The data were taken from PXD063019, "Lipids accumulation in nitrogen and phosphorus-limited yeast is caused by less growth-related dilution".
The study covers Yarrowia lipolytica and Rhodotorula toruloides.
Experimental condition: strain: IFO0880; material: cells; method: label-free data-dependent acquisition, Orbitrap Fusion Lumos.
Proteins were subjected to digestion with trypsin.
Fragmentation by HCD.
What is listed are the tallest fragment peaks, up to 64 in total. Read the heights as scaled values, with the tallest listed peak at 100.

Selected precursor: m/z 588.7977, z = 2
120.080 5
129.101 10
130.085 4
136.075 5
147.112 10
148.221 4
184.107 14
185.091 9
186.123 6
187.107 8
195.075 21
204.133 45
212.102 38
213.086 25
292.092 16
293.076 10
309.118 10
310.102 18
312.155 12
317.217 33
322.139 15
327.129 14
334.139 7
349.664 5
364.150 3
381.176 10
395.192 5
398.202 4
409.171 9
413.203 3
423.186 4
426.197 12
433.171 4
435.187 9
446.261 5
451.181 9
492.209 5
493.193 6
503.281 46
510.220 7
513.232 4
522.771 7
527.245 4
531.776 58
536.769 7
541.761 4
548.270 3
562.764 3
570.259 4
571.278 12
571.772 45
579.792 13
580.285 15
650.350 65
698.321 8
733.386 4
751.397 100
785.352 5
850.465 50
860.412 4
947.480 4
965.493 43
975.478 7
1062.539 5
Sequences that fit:
* NPDVTFGEIGK [secure, 99%]
Mods: none; Formula: C52H81N13O18; Calculated mass: 1175.5823 Da; Precursor error: -1.2 ppm; Intensity explained: 78%; Cleavages seen: 10 of 10; Neutral mass: 1175.581 Da; Residues the ladder does not order: none
Interpreted peaks:
* 120.080 = Imm-F
* 129.101 = y1-H2O
* 130.085 = y1-NH3
* 147.112 = y1
* 184.107 = a2
* 185.091 = internal-PD-CO
* 186.123 = y2-H2O
* 187.107 = y2-NH3
* 195.075 = b2-NH3
* 204.133 = y2
* 212.102 = b2
* 213.086 = internal-PD
* 309.118 = b3-H2O
* 310.102 = b3-NH3
* 312.155 = internal-PDV
* 317.217 = y3
* 327.129 = b3
* 334.139 = internal-FGE
* 398.202 = a4
* 409.171 = b4-NH3
* 413.203 = internal-PDVT
* 426.197 = b4
* 435.187 = internal-TFGE
* 446.261 = y4
* 503.281 = y5
* 510.220 = b5-NH3
* 522.771 = y10-H2O²⁺
* 527.245 = b5
* 531.776 = y10²⁺
* 579.792 = p-H2O²⁺
* 580.285 = p-NH3²⁺
* 650.350 = y6
* 733.386 = y7-H2O
* 751.397 = y7
* 850.465 = y8
* 947.480 = y9-H2O
* 965.493 = y9
* 1062.539 = y10